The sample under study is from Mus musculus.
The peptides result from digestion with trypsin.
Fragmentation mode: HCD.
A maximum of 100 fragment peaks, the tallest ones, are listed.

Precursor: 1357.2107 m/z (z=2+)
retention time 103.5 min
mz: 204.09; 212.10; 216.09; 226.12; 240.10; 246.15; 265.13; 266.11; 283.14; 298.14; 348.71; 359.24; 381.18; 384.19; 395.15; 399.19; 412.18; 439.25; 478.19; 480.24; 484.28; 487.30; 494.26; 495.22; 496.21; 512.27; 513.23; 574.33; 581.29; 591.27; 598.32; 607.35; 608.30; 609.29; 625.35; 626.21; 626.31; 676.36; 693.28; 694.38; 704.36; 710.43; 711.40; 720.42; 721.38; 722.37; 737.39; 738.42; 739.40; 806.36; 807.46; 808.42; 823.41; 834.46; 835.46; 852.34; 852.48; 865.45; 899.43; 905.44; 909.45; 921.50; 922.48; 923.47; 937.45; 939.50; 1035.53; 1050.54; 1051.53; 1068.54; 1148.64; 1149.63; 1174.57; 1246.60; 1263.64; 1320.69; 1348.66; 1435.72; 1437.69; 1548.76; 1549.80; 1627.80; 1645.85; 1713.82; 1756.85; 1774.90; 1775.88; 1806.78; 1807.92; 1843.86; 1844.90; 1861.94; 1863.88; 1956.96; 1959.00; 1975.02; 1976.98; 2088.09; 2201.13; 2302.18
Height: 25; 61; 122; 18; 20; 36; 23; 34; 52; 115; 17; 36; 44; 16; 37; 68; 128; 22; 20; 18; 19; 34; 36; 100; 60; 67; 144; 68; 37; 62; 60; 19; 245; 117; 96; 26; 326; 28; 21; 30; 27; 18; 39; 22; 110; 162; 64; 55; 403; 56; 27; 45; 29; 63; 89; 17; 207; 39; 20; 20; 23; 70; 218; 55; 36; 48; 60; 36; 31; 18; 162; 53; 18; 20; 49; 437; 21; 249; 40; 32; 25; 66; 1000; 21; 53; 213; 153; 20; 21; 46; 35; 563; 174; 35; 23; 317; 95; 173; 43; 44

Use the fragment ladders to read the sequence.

The precursor, m/z 1357.2107 with charge state 2+, has neutral mass 2712.407 Da.

y ions in order from the C-terminus, measured from water plus a proton (19.018):
y2 246.15: +227.13 = a gap that fits A + R, or L/I + N, or Q + V (order open)
y3 359.24: +113.09 = L/I
y4 487.30: +128.06 = Q
y5 574.33: +87.03 = S
y6 737.39: +163.06 = Y
y7 865.45: +128.06 = Q
y8 922.48: +57.03 = G
y10 1148.64: +226.16 = tentatively L/I + L/I
y12 1320.69: +172.05 = a gap that fits D + G (order open)
y13 1435.72: +115.03 = tentatively D
y15 1645.85: +210.13 = a gap that fits L/I + P (order open)
y16 1774.90: +129.05 = E
y17 1861.94: +87.04 = S
y18 1975.02: +113.08 = L/I
y19 2088.09: +113.07 = L/I
Interval from the last y ion to the full peptide (MH+): 625.32 = residues not identified by this step

b ladder, read from the N-terminal end, beginning with a proton (1.007):
b2 212.10: +211.09 = a gap that fits N + P (order open)
b3 283.14: +71.04 = A
b4 412.18: +129.04 = E
b5 513.23: +101.05 = T
b6 626.31: +113.08 = L/I
b7 739.40: +113.09 = L/I
b8 852.48: +113.08 = L/I

Result: [211.09]AETLLLSE[210.13][115.03][172.05][226.16]GQYSQL[227.13], incomplete where a mass is shown. Leu and Ile weigh the same, so both are written L.

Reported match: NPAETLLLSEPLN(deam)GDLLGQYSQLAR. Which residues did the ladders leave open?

211.09: NP, 211.096 by calculation
210.13: PL, 210.137 by calculation
115.03: N(deam), 115.027 by calculation
172.05: GD, 172.048 by calculation
226.16: LL, 226.168 by calculation
227.13: AR, 227.138 by calculation
The whole peptide comes to 2712.397 Da, against 2712.407 measured.

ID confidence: 0.99
Fragment ions: 246.15 = y2 +AR | 359.24 = y3 +L | 487.30 = y4 +Q | 574.33 = y5 +S | 737.39 = y6 +Y | 865.45 = y7 +Q | 922.48 = y8 +G | 1148.64 = y10 +LL | 1320.69 = y12 +GD | 1435.72 = y13 +N(deam) | 1645.85 = y15 +PL | 1774.90 = y16 +E | 1861.94 = y17 +S | 1975.02 = y18 +L | 2088.09 = y19 +L | 212.10 = b2 +NP | 283.14 = b3 +A | 412.18 = b4 +E | 513.23 = b5 +T | 626.31 = b6 +L | 739.40 = b7 +L | 852.48 = b8 +L | 905.44 = y8-NH3 | 1844.90 = y17-NH3 | 1035.53 = y19-H2O++ | 265.13 = b3-H2O | 266.11 = b3-NH3 | 395.15 = b4-NH3 | 495.22 = b5-H2O | 496.21 = b5-NH3 | 608.30 = b6-H2O | 609.29 = b6-NH3 | 721.38 = b7-H2O | 722.37 = b7-NH3 | 834.46 = b8-H2O | 835.46 = b8-NH3 | 921.50 = b9-H2O | 1050.54 = b10-H2O | 1051.53 = b10-NH3 | 1959.00 = b19-H2O | 384.19 = a4 | 598.32 = a6 | 711.40 = a7 | 298.14 = int PAE | 399.19 = int PAET | 512.27 = int PAETL | 625.35 = int PAETLL